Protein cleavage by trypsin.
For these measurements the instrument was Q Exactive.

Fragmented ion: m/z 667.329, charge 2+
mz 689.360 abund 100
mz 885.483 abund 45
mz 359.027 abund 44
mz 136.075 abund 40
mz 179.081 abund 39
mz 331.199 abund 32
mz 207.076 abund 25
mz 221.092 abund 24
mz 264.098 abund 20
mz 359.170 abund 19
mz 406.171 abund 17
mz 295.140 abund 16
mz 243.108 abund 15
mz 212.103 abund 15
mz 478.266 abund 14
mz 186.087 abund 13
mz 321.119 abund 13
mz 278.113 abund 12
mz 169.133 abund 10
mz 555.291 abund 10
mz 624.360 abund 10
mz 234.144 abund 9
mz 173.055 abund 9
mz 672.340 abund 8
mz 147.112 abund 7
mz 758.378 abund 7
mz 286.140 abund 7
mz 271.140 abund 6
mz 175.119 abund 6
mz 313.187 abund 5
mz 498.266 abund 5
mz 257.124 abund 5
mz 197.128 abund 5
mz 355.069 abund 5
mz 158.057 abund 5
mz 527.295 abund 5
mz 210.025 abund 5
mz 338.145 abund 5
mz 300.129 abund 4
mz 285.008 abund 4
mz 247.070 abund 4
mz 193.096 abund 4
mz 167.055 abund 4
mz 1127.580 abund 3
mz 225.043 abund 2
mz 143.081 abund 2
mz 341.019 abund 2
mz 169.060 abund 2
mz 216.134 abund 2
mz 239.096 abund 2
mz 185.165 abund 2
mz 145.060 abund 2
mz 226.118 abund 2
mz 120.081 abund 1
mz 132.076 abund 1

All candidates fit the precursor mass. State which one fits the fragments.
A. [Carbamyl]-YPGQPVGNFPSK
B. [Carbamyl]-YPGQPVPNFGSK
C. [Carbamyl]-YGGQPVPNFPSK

Candidate C, [Carbamyl]-YGGQPVPNFPSK.

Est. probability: 0.90
Peak annotations:
mz,ion
689.360,y6
885.483,y8
136.075,imm Y
179.081,a1
331.199,y3
207.076,b1
264.098,b2
359.170,internal-PNF
243.108,internal-GGQ
212.103,internal-PN
478.266,y4
186.087,internal-GQ
321.119,b3
169.133,internal-PV-CO
555.291,y11-H2O^2
234.144,y2
672.340,y6-NH3
147.112,y1
313.187,y3-H2O
498.266,y9-H2O^2
197.128,internal-PV
1127.580,y11
216.134,y2-H2O
226.118,internal-QP
120.081,imm F